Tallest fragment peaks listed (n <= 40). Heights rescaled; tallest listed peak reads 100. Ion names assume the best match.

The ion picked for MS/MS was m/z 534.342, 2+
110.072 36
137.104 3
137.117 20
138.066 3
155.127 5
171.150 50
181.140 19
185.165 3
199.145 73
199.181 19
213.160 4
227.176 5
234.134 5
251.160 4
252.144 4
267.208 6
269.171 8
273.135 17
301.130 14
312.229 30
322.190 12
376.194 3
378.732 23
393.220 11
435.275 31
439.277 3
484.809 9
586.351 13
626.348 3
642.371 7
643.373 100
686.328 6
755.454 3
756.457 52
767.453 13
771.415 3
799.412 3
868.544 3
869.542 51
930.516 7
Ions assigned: 181.140 y1, 756.457 y7, 378.732 y7^2, 869.542 y8, 435.275 y8^2, 484.809 y9^2, 199.145 b2, 312.229 b3, 171.150 a2, 185.165 int VL-28, 213.160 int VL
Candidate: VVLASASPR(+6)R(+6)
Confidence: 40%
Next best: none
Measured neutral mass: 1066.669 Da

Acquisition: Sample organism: Homo sapiens. Recorded for this sample: strain: SNU-16; material: cells; health: stomach cancer; fraction: fraction 6. Protease: trypsin. Fragment spectra were generated by HCD and measured on Q Exactive.